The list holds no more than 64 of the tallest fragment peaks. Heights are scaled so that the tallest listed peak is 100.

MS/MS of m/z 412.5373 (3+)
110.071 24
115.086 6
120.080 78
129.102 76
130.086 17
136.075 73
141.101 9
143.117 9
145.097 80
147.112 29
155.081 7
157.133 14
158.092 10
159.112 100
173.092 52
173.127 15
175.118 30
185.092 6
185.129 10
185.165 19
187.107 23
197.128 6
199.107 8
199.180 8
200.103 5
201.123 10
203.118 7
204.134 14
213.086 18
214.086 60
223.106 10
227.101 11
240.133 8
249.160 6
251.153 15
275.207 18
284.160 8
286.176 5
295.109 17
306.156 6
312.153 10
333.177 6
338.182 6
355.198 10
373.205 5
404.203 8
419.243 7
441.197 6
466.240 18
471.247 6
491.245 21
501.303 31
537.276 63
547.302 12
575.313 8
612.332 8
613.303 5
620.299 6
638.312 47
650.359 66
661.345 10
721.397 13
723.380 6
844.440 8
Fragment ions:
120.080 → imm(F)
129.102 → y1-H2O
501.303 → y4
147.112 → y1
275.207 → y2
295.109 → b2
130.086 → y1-NH3
251.153 → y4++
844.440 → y7
612.332 → y5-H2O
471.247 → y8++
Best match: FM[Oxidation]PDVEPEKK - 99%
Chemical formula: C55H86N12O18S | Calculated mass: 1234.5904 Da | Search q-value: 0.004 | Order not shown by the fragments: F1-M2, D4-E6, P7-E8

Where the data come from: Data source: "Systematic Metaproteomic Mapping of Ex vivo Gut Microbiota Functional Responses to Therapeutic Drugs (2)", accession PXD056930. The protease used was trypsin. Spectra were recorded on Orbitrap Exploris 480 using HCD fragmentation.